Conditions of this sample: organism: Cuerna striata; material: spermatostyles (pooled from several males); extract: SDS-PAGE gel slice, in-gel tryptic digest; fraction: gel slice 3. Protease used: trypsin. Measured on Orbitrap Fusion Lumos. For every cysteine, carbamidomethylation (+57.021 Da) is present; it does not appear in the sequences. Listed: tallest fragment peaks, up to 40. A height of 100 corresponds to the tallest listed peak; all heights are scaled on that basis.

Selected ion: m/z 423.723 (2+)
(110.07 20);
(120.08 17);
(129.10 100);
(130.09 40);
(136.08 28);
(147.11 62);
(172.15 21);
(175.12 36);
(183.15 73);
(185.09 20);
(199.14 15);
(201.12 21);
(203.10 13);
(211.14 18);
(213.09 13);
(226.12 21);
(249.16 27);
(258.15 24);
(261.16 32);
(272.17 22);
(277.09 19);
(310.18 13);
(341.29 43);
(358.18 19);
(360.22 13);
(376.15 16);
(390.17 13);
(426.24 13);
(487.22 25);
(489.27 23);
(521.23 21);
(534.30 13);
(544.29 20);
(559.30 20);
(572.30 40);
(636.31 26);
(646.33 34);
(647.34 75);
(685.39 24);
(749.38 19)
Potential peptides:
* PIM[Oxidation]EVNK: almost certain, 99%
Mods: oxidation on M3
Chemical formula: C36H63N9O12S
Calculated mass: 845.4317 Da
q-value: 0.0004
Source protein: Protein FAM154B (g.17427, A0A1B6FNK7)
Residues whose order the peaks leave open: none
Marked peaks:
129.10,y1-H2O+
130.09,y1-NH3+
147.11,y1+
183.15,a2+
211.14,b2+
261.16,y2+
358.18,b3+
360.22,y3+
376.15,M[Oxidation]EV internal
390.17,IM[Oxidation]E internal
487.22,b4+
489.27,y4+
572.30,y5-CH4SO+
636.31,y5+
685.39,y6-CH4SO+
749.38,y6+